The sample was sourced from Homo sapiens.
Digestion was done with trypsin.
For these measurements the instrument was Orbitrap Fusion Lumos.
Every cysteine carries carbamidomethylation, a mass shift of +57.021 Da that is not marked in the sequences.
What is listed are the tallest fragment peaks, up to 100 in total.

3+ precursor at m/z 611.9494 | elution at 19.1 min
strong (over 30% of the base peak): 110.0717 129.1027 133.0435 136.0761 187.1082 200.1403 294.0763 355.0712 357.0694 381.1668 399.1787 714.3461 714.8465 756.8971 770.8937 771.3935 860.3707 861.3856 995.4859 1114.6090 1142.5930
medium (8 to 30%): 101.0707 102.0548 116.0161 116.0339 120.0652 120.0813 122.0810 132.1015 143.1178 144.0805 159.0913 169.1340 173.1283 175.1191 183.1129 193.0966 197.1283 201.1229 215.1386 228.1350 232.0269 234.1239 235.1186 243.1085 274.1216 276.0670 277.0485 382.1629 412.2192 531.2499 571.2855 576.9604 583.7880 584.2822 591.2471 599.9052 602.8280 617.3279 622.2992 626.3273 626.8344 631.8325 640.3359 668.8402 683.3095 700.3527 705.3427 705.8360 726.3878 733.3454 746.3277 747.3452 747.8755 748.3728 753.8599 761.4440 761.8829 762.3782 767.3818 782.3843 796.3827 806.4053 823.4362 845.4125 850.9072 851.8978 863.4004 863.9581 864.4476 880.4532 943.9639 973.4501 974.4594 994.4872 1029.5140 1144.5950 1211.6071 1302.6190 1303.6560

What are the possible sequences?
NFHPSYNINRPSICD - 0.99

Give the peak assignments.
399.1787 is b3 | 294.0763 is y2 | 133.0435 is imm(C(cam)) | 861.3856 is y7 | 714.8465 is b12++ isotope | 110.0717 is imm(H) | 381.1668 is b3-H2O | 714.3461 is b12++ | 771.3935 is b13++ isotope | 136.0761 is imm(Y) | 860.3707 is b7 | 770.8937 is b13++ | 120.0813 is imm(F) | 276.0670 is y2-H2O | 762.3782 is b13-NH3++ | 705.8360 is b12-NH3++ | 746.3277 is b6 | 622.2992 is b10++ | 974.4594 is y8 | 761.8829 is b13-H2O++ | 116.0339 is y1-H2O | 234.1239 is a2 | 705.3427 is b12-H2O++ | 591.2471 is y5 | 747.3452 is y6 | 850.9072 is b14++ | 973.4501 is b8 | 851.8978 is y14-NH3++

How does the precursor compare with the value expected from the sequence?
Calculated m/z 611.9494 implies an error of 0.0 ppm.